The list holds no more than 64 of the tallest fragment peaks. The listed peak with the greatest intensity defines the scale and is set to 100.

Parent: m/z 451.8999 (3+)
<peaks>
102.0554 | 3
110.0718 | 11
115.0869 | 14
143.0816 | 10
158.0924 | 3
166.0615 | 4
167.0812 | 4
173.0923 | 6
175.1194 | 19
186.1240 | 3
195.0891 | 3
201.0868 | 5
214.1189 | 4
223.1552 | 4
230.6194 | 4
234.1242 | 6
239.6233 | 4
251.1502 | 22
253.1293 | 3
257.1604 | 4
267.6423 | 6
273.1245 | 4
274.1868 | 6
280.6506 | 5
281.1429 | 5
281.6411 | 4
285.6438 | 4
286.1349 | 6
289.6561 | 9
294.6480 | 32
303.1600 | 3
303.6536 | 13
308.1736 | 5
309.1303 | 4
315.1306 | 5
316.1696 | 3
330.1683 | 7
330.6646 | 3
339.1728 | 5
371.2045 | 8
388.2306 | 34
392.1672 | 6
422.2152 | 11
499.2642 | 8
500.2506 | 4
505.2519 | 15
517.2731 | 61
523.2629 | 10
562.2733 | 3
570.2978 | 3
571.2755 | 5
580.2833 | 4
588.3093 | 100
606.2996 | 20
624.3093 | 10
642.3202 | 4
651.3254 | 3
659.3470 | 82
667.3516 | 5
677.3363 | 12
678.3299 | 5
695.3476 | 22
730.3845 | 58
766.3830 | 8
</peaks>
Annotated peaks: 175.1194 y1, 274.1868 y2, 388.2306 y3, 517.2731 y4, 588.3093 y5, 659.3470 y6, 730.3845 y7, 251.1502 b2, 308.1736 b3, 422.2152 b4, 523.2629 b5, 624.3093 b6, 695.3476 b7, 766.3830 b8, 158.0924 y1-NH3, 257.1604 y2-NH3, 371.2045 y3-NH3, 499.2642 y4-H2O, 500.2506 y4-NH3, 570.2978 y5-H2O, 642.3202 y6-NH3, 505.2519 b5-H2O, 253.1293 b5-H2O 2+, 606.2996 b6-H2O, 303.6536 b6-H2O 2+, 677.3363 b7-H2O, 339.1728 b7-H2O 2+, 223.1552 a2, 667.3516 a7, 115.0869 AA-CO internal, 143.0816 AA internal, 173.0923 TA internal, 186.1240 NV-CO internal, 195.0891 HG internal, 201.0868 AE internal, 214.1189 NV internal, 309.1303 HGN internal, 315.1306 AEN internal, 102.0554 immonium E, 110.0718 immonium H
Interpretation: LHGNTTAAAENVR
ID confidence: almost certain
Not ruled out: none
PTMs: none; Monoisotopic mass: 1352.6797 Da; Precursor mass error: -1.3 ppm; Explained intensity: 82%; Cleavages seen: 11 of 12; Order taken from the database: L1-H2

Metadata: Sample: Segatella baroniae B14. Sample details: strain: B14; material: cells; medium: M2-B. The proteins had been digested by trypsin. Spectra were recorded on Q Exactive HF using HCD fragmentation.